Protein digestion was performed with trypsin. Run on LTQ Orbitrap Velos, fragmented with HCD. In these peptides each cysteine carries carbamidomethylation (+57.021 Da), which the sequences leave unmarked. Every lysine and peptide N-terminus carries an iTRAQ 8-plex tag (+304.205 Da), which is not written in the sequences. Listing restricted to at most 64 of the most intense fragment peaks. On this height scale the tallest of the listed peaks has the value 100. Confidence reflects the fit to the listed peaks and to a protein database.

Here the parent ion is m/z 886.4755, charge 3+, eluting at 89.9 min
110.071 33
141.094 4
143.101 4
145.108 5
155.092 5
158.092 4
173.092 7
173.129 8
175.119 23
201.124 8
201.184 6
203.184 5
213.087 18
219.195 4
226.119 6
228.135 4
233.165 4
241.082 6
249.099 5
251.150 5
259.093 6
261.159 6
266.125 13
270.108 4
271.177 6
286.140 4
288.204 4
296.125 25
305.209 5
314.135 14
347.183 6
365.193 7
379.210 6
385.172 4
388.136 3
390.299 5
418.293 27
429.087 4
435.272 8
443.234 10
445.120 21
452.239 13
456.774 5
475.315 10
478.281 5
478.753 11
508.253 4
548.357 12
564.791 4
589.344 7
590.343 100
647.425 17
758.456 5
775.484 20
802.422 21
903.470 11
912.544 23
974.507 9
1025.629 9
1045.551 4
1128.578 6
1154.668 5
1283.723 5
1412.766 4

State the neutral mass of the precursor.
Applying (m/z − 1.00728) × 3 yields 2656.405 Da.

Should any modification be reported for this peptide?
None.

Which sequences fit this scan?
LGDPDTAATVEEEIHQVLFLR
Estimated confidence: 0.99

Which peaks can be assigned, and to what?
imm(H)	110.071
y1-NH3	158.092
int(TA)	173.092
int(TV-CO)	173.129
y1	175.119
int(TV)	201.124
int(DP)	213.087
int(QV)	228.135
int(LF-CO)	233.165
int(EE-H2O)	241.082
int(IH)	251.150
int(EE)	259.093
int(LF)	261.159
int(HQ)	266.125
int(GDP)	270.108
y2-NH3	271.177
y2	288.204
int(PDT-H2O)	296.125
whole tag	305.209
int(PDT)	314.135
int(HQV)	365.193
int(IHQ)	379.210
int(PDTA)	385.172
int(EEE)	388.136
a1	390.299
b1	418.293
y3	435.272
y7++	456.774
b2	475.315
int(IHQV)	478.281
int(EIHQ)	508.253
y4	548.357
b3	590.343
y5	647.425
y6-NH3	758.456
y6	775.484
b5	802.422
b6	903.470
y7	912.544
b7	974.507
y8	1025.629
b8	1045.551
b9-H2O	1128.578
y9	1154.668
y10	1283.723
y11	1412.766

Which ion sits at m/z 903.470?
The ion b6 accounts for m/z 903.470: the first 6 residues (LGDPDT), charge 1+.